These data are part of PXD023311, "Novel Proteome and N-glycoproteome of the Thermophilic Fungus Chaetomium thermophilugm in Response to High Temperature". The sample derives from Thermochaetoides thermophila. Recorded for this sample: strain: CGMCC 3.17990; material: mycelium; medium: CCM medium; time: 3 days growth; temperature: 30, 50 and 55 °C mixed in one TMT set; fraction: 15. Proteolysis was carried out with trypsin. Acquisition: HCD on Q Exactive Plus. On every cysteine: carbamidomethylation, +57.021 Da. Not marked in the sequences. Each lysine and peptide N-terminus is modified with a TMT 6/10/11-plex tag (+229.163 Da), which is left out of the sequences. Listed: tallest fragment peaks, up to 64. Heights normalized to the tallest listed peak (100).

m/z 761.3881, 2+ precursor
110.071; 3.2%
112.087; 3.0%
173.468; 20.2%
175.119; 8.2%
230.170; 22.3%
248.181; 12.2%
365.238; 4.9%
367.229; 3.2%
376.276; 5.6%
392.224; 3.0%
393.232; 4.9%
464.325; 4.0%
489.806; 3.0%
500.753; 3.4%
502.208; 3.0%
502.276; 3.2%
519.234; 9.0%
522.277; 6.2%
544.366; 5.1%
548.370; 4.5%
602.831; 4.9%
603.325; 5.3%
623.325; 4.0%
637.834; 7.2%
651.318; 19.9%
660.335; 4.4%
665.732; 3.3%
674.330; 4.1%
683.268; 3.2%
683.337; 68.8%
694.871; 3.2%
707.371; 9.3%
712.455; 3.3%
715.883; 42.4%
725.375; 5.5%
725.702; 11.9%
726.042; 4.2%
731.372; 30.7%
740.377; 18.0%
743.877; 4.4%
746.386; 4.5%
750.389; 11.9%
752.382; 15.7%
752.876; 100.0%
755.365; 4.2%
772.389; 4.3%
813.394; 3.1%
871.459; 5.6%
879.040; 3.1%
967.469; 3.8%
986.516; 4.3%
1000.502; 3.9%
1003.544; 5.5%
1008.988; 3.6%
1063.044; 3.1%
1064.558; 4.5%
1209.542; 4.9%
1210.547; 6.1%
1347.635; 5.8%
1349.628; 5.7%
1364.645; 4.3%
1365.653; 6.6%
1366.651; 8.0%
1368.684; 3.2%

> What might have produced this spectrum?
YEEVPRPSCR (0.99)

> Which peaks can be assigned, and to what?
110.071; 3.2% [unassigned]
112.087; 3.0% [R-NH3 immonium]
173.468; 20.2% [unassigned]
175.119; 8.2% [y1]
230.170; 22.3% [whole tag]
248.181; 12.2% [unassigned]
365.238; 4.9% [a1]
367.229; 3.2% [unassigned]
376.276; 5.6% [unassigned]
392.224; 3.0% [unassigned]
393.232; 4.9% [b1]
464.325; 4.0% [unassigned]
489.806; 3.0% [unassigned]
500.753; 3.4% [y8++]
502.208; 3.0% [y4-NH3]
502.276; 3.2% [b6++]
519.234; 9.0% [y4]
522.277; 6.2% [b2]
544.366; 5.1% [unassigned]
548.370; 4.5% [unassigned]
602.831; 4.9% [unassigned]
603.325; 5.3% [unassigned]
623.325; 4.0% [a3]
637.834; 7.2% [unassigned]
651.318; 19.9% [b3]
660.335; 4.4% [unassigned]
665.732; 3.3% [unassigned]
674.330; 4.1% [b9++]
683.268; 3.2% [unassigned]
683.337; 68.8% [unassigned]
694.871; 3.2% [unassigned]
707.371; 9.3% [unassigned]
712.455; 3.3% [unassigned]
715.883; 42.4% [unassigned]
725.375; 5.5% [unassigned]
725.702; 11.9% [unassigned]
726.042; 4.2% [unassigned]
731.372; 30.7% [unassigned]
740.377; 18.0% [unassigned]
743.877; 4.4% [unassigned]
746.386; 4.5% [unassigned]
750.389; 11.9% [b4]
752.382; 15.7% [p-H2O++]
752.876; 100.0% [p-NH3++]
755.365; 4.2% [y6-NH3]
772.389; 4.3% [y6]
813.394; 3.1% [unassigned]
871.459; 5.6% [y7]
879.040; 3.1% [unassigned]
967.469; 3.8% [unassigned]
986.516; 4.3% [b6-NH3]
1000.502; 3.9% [y8]
1003.544; 5.5% [b6]
1008.988; 3.6% [unassigned]
1063.044; 3.1% [unassigned]
1064.558; 4.5% [unassigned]
1209.542; 4.9% [unassigned]
1210.547; 6.1% [unassigned]
1347.635; 5.8% [unassigned]
1349.628; 5.7% [unassigned]
1364.645; 4.3% [unassigned]
1365.653; 6.6% [unassigned]
1366.651; 8.0% [unassigned]
1368.684; 3.2% [unassigned]